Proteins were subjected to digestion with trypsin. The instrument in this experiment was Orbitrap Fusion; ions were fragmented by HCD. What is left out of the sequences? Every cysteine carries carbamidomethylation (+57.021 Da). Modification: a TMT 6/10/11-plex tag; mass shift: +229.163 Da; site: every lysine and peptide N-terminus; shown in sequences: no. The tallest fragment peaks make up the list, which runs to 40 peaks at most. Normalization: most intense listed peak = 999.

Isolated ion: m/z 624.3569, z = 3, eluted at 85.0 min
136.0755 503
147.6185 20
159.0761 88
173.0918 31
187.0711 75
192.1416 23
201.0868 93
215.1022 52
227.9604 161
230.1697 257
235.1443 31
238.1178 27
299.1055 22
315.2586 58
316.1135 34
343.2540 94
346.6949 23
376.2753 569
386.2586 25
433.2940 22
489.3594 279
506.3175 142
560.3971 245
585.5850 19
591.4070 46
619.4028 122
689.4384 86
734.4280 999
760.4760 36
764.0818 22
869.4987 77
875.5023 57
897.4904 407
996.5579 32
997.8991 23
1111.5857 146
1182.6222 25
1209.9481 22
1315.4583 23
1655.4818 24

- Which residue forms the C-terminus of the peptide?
  K = lysine.

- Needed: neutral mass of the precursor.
  A neutral mass of 1870.049 Da follows from (m/z − 1.00728) × 3.

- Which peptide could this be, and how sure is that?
  IYIDYVDAEALK - near certain

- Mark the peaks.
  Imm-Y at 136.08 | DA-CO internal at 159.08 | AE-CO internal at 173.09 | DA internal at 187.07 | AE internal at 201.09 | VD internal at 215.10 | cleaved tag at 230.17 | a1 at 315.26 | DAE internal at 316.11 | b1 at 343.25 | y1 at 376.28 | y2 at 489.36 | b2 at 506.32 | y3 at 560.40 | a3 at 591.41 | b3 at 619.40 | y4 at 689.44 | b4 at 734.43 | y5 at 760.48 | a5 at 869.50 | y6 at 875.50 | b5 at 897.49 | b6 at 996.56 | b7 at 1111.59 | b8 at 1182.62

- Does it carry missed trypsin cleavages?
  It has none.

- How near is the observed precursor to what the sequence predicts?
  Calc. m/z 624.3571, error -0.3 ppm.

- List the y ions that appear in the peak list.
  y1, y2, y3, y4, y5 and y6.

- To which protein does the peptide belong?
  Bifunctional glutamate/proline--tRNA ligase (GluProRS, P28668), residues 556 to 567.